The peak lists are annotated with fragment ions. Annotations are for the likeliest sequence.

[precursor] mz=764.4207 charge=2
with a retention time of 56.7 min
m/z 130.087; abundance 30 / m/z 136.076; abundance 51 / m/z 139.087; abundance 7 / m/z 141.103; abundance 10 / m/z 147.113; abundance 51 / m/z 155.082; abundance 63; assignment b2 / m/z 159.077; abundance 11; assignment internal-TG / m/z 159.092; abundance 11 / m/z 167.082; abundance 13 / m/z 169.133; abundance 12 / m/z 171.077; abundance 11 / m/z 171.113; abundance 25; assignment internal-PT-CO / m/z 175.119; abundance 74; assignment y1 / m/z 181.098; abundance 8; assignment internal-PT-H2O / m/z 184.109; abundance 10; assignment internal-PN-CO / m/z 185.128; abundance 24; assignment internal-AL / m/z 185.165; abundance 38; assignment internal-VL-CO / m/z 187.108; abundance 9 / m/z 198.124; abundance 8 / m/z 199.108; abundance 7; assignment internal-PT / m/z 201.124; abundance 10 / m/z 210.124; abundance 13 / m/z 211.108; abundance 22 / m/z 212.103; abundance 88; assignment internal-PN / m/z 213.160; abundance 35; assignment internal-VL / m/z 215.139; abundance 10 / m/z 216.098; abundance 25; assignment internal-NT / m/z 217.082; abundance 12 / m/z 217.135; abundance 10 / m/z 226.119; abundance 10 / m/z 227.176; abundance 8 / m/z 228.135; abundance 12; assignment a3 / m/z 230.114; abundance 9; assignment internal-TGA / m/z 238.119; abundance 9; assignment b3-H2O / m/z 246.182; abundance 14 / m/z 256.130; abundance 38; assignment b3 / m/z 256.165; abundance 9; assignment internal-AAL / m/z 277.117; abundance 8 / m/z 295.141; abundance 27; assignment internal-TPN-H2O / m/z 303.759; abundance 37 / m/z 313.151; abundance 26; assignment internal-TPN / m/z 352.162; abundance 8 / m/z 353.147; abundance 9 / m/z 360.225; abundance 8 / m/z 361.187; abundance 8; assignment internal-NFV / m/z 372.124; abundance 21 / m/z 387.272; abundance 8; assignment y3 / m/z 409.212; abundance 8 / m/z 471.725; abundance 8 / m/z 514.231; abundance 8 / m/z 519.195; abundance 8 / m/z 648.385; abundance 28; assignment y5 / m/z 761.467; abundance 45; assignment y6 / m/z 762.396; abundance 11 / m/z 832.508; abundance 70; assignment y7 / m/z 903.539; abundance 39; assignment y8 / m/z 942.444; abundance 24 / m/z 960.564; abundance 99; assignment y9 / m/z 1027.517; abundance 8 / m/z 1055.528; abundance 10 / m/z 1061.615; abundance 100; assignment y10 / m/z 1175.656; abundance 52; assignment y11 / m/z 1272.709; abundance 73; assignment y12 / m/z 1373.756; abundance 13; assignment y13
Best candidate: GPTPNTGAALNFVLR [very strong, 99%]
Precursor mass error: +4.1 ppm | Backbone bonds with an ion: 11 of 14 | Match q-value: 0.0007 | Protein: Collagen alpha-3(VI) chain (COL6A3, A0A5F5PTP6) | Residues: 1209-1223 | Organism: Equus caballus

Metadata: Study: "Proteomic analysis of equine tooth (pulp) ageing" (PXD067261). The sample was prepared from Equus caballus. Sample conditions: material: dental pulp of cheek tooth; extract: guanidine hydrochloride extract. The enzyme used for digestion was trypsin. Instrument of acquisition: Q Exactive HF.